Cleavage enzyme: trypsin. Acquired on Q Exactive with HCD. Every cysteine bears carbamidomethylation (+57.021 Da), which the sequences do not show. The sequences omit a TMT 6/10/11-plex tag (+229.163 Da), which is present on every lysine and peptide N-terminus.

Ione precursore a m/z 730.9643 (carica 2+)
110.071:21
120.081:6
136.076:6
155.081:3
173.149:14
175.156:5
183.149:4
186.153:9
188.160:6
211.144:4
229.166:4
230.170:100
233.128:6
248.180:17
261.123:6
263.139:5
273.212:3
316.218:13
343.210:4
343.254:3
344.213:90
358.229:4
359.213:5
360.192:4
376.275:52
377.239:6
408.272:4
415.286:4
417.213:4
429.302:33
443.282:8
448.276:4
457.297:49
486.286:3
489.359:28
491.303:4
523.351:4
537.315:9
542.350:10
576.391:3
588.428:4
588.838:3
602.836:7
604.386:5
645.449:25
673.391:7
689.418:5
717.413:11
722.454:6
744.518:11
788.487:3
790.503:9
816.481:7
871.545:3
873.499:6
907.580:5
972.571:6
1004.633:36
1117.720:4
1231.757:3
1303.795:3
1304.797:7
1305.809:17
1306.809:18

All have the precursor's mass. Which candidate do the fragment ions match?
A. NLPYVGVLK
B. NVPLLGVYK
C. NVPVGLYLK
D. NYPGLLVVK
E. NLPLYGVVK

NLPYVGVLK, labeled A. Count of matched b and y ions: 14 for A, 4 for B, 6 for C, 4 for D and 7 for E.

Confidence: 99%
Matched peaks: 136.076 [immonium Y] | 183.149 [int LP-CO] | 211.144 [int LP] | 230.170 [tag ion] | 233.128 [int PY-CO] | 261.123 [int PY] | 263.139 [int YV] | 316.218 [a1] | 344.213 [b1] | 360.192 [int PYV] | 376.275 [y1] | 417.213 [int PYVG] | 429.302 [a2] | 457.297 [b2] | 489.359 [y2] | 588.428 [y3] | 645.449 [y4] | 689.418 [a4] | 717.413 [b4] | 722.454 [precursor-NH3 2+] | 744.518 [y5] | 788.487 [a5] | 816.481 [b5] | 873.499 [b6] | 907.580 [y6] | 972.571 [b7] | 1004.633 [y7] | 1117.720 [y8]